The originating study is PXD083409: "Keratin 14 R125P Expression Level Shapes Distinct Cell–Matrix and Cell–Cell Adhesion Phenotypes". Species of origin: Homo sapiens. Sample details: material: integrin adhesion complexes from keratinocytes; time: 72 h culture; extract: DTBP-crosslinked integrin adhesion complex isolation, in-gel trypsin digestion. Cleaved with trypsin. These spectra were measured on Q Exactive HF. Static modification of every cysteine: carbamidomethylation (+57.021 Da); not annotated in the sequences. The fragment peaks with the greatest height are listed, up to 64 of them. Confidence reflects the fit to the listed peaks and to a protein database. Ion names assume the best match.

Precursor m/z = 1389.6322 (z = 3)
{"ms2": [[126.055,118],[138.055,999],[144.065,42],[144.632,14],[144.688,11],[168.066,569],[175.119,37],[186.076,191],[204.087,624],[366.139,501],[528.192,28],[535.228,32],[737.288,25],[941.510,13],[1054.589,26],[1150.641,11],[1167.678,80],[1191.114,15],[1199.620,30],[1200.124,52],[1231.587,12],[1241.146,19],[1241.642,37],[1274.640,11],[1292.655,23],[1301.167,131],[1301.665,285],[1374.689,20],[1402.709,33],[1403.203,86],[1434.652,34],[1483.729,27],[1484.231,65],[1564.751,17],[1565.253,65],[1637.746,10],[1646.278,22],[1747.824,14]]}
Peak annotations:
* 175.119 = y1
* 535.228 = y4
* 737.288 = y6
* 1231.587 = y11
* 941.510 = b8
* 1054.589 = b9
* 1167.678 = b10
* 1150.641 = b10-NH3
* 138.055 = HexNAc fragment
* 144.065 = HexNAc fragment
* 168.066 = HexNAc-2H2O
* 186.076 = HexNAc-H2O
* 204.087 = HexNAc
* 366.139 = HexHexNAc
* 528.192 = Hex2HexNAc
* 1199.620 = Y0++
* 1301.167 = Y1++
* 1402.709 = Y2++
* 1483.729 = Y3++
* 1564.751 = Y4++
* 1200.124 = Y0++ isotope
* 1301.665 = Y1++ isotope
* 1403.203 = Y2++ isotope
* 1484.231 = Y3++ isotope
First choice: KIESINQQLLPLGNISDNMDR plus an N-glycan near 1769 Da; its composition is open - very likely, 90%
Precursor neutral mass: 4165.875 Da